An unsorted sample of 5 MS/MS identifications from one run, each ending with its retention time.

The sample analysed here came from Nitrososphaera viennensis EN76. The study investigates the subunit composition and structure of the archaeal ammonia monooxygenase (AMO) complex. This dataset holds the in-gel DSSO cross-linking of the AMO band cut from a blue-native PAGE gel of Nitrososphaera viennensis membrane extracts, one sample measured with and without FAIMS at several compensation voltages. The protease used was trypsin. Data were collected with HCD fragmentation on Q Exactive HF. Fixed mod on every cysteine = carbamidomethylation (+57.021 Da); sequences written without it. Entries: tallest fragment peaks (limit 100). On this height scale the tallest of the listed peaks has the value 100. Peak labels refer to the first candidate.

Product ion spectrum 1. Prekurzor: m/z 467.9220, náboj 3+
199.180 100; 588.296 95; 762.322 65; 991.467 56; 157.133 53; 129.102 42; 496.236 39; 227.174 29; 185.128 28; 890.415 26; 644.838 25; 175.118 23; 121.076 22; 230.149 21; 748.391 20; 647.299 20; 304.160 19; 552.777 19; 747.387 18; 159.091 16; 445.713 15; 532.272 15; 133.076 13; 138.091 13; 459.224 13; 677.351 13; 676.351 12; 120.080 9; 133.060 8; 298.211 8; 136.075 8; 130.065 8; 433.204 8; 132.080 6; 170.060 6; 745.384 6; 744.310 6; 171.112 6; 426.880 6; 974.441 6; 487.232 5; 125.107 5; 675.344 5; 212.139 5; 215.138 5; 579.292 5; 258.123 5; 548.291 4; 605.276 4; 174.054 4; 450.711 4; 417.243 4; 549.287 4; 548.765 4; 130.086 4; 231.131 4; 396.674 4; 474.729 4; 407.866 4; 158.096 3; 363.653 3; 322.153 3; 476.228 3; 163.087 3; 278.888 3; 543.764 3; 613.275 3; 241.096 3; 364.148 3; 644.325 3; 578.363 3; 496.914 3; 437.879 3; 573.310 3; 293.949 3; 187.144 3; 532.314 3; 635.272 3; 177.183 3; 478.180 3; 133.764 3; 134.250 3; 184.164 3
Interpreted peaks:
mz,ion
175.118,y1 +R
304.160,y2 +E
433.204,y3 +E
532.272,y4 +V
647.299,y5 +D
762.322,y6 +D
890.415,y7 +K
445.713,y7(2+)
991.467,y8 +T
496.236,y8(2+)
552.777,y9(2+) +I
588.296,y10(2+) +A
644.838,y11(2+) +L
227.174,b2 +LL
298.211,b3 +A
258.123,y4-17(2+)
744.310,y6-18
974.441,y8-17
487.232,y8-18(2+)
579.292,y10-18(2+)
199.180,a2
157.133,int. LA-28
185.128,int. LA
187.144,int. IT-28
212.139,int. TK-18
215.138,int. IT
230.149,int. TK
Peptide call: LLAITKDDVEER - confident, 99%
RT: 43.1 min

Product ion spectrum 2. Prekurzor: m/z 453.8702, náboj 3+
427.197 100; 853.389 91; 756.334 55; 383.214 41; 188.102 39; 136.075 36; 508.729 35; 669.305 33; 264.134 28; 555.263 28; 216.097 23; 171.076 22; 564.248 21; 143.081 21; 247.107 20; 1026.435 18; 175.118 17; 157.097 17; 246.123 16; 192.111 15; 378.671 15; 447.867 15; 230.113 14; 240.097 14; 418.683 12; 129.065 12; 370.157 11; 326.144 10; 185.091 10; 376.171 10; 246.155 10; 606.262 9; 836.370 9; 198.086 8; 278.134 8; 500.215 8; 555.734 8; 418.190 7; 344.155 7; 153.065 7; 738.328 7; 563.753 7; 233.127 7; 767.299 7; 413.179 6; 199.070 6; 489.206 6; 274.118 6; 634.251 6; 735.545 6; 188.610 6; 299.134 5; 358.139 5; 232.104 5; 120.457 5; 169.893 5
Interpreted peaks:
mz,ion
175.118,y1 +R
246.155,y2 +A
383.214,y3 +H
192.111,y3(2+)
555.263,y5 +GD
278.134,y5(2+)
669.305,y6 +N
756.334,y7 +S
378.671,y7(2+)
853.389,y8 +P
427.197,y8(2+)
508.729,y9(2+) +Y
216.097,b2 +NT
344.155,b3 +Q
738.328,y7-18
370.157,y7-17(2+)
418.190,y8-18(2+)
418.683,y8-17(2+)
500.215,y9-17(2+)
563.753,y10-18(2+)
564.248,y10-17(2+)
198.086,b2-18
199.070,b2-17
326.144,b3-18
489.206,b4-18
188.102,a2
447.867,precursor-18(3+)
157.097,int. PS-28
185.091,int. PS
230.113,int. TQ
299.134,int. PSN
136.075,immonium Y
Peptide call: NTQYPSNGDHAR - confident, 99%
RT: 12.7 min

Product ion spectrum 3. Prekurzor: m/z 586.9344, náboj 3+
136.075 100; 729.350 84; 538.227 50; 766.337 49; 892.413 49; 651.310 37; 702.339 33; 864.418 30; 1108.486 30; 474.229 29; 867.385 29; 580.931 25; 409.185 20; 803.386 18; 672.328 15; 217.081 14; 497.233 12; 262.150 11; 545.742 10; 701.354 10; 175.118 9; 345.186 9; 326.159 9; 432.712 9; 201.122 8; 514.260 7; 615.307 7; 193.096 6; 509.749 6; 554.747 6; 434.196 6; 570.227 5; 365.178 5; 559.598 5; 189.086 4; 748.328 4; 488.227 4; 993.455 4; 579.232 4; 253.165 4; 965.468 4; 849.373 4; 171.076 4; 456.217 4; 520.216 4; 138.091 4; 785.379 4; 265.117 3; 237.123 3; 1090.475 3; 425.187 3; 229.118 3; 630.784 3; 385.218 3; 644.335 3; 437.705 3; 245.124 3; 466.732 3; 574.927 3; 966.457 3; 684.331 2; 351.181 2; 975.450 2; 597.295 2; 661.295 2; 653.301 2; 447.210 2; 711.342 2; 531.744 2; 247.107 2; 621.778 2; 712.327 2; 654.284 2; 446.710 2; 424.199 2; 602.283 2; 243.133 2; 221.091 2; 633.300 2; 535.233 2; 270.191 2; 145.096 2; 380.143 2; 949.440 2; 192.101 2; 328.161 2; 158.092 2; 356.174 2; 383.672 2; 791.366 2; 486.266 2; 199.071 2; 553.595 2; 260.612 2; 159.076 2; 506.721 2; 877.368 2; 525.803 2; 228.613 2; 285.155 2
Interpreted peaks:
mz,ion
175.118,y1 +R
262.150,y2 +S
409.185,y3 +M[+15.9949]
538.227,y4 +E
651.310,y5 +L
326.159,y5(2+)
766.337,y6 +D
383.672,y6(2+)
867.385,y7 +T
434.196,y7(2+)
270.191,b2 +LR
385.218,b3 +D
514.260,b4 +E
615.307,b5 +T
672.328,b6 +G
729.350,b7 +G
365.178,b7(2+)
892.413,b8 +Y
446.710,b8(2+)
993.455,b9 +T
497.233,b9(2+)
1108.486,b10 +D
554.747,b10(2+)
158.092,y1-17
245.124,y2-17
345.186,y3-64
474.229,y4-64
520.216,y4-18
260.612,y4-18(2+)
633.300,y5-18
702.339,y6-64
748.328,y6-18
803.386,y7-64
849.373,y7-18
425.187,y7-18(2+)
506.721,y8-18(2+)
535.233,y9-18(2+)
253.165,b2-17
597.295,b5-18
711.342,b7-18
712.327,b7-17
356.174,b7-18(2+)
437.705,b8-18(2+)
975.450,b9-18
488.227,b9-18(2+)
1090.475,b10-18
545.742,b10-18(2+)
602.283,b11-18(2+)
486.266,a4
644.335,a6
701.354,a7
864.418,a8
965.468,a9
580.931,precursor-18(3+)
159.076,int. TG
189.086,int. TD-28
193.096,int. GY-28
199.071,int. TD-18
201.122,int. DL-28
217.081,int. TD
221.091,int. GY
229.118,int. DL
237.123,int. YT-28
243.133,int. LE
247.107,int. YT-18
265.117,int. YT
380.143,int. YTD
136.075,immonium Y
447.210,b8(2+)+i
Peptide call: LRDETGGYTDLEM[+15.9949]SR - confident, 99%
RT: 40.3 min

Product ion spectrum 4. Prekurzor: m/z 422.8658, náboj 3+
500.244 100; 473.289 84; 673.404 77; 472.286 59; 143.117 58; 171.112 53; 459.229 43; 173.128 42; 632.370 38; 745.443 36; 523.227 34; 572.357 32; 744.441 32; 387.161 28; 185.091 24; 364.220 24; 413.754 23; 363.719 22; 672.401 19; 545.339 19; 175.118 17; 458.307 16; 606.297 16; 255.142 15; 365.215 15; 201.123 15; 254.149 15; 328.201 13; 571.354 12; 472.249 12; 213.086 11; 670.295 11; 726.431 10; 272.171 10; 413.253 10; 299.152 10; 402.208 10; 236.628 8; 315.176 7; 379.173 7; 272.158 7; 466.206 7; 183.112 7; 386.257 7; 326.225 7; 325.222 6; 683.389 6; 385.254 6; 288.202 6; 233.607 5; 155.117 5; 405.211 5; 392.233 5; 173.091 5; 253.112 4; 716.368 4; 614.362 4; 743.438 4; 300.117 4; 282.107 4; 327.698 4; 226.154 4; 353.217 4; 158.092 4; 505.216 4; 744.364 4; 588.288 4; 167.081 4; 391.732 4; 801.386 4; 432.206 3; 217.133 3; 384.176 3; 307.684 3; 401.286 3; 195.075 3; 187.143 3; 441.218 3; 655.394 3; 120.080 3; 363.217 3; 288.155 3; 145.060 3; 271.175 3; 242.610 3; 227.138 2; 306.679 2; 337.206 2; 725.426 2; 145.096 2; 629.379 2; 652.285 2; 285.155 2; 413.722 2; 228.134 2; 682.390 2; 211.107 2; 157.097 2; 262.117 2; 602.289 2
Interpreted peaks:
mz,ion
175.118,y1 +R
379.173,y3 +GM[+15.9949]
466.206,y4 +S
233.607,y4(2+)
523.227,y5 +G
262.117,y5(2+)
670.295,y6 +F
384.176,y7(2+) +P
387.161,b3 +DRD
500.244,b4 +L
299.152,b5(2+) +P
744.364,b6 +F
801.386,b7 +G
158.092,y1-17
315.176,y3-64
402.208,y4-64
459.229,y5-64
505.216,y5-18
253.112,y5-18(2+)
606.297,y6-64
652.285,y6-18
432.206,y8-17(2+)
472.249,a4
716.368,a6
120.080,immonium F
Peptide call: DRDLPFGSGM[+15.9949]R - confident, 99%
RT: 38.9 min

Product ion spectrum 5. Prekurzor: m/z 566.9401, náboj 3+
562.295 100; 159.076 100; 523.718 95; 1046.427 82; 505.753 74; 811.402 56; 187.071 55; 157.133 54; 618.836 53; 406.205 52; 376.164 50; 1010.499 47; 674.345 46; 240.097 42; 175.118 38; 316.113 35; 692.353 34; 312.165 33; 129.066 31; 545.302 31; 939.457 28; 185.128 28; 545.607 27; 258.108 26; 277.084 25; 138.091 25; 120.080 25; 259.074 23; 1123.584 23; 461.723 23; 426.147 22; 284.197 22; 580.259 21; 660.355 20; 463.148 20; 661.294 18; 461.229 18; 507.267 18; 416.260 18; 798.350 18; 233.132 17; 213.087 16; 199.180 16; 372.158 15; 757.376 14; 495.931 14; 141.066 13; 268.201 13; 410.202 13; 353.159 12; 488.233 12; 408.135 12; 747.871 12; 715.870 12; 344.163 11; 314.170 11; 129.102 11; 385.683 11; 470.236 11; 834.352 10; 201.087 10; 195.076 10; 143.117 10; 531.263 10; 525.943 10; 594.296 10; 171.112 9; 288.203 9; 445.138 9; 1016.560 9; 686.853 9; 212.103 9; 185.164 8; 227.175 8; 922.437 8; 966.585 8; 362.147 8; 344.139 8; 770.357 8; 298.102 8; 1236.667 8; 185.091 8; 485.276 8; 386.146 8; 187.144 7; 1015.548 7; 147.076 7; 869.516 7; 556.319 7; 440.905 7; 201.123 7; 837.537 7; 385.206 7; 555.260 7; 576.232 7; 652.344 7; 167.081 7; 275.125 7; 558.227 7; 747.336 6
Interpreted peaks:
mz,ion
175.118,y1 +R
416.260,y4 +GLA
545.302,y5 +E
674.345,y6 +E
811.402,y7 +H
406.205,y7(2+)
939.457,y8 +Q
470.236,y8(2+)
1010.499,y9 +A
505.753,y9(2+)
1123.584,y10 +I
562.295,y10(2+)
1236.667,y11 +I
618.836,y11(2+)
692.353,y12(2+) +M[+15.9949]
187.071,b2 +DA
316.113,b3 +E
463.148,b4 +M[+15.9949]
576.232,b5 +I
922.437,y8-17
461.229,y8-18(2+)
461.723,y8-17(2+)
660.355,y12-64(2+)
747.871,y13-18(2+)
298.102,b3-18
445.138,b4-18
558.227,b5-18
159.076,a2
545.607,precursor-64(3+)
143.117,int. GL-28
157.133,int. IA-28
171.112,int. GL
185.128,int. IA
199.180,int. II-28
201.087,int. AE
227.175,int. II
259.074,int. EM[+15.9949]-18
277.084,int. EM[+15.9949]
Peptide call: DAEM[+15.9949]IIAQHEEGLAR - confident, 99%
RT: 57.0 min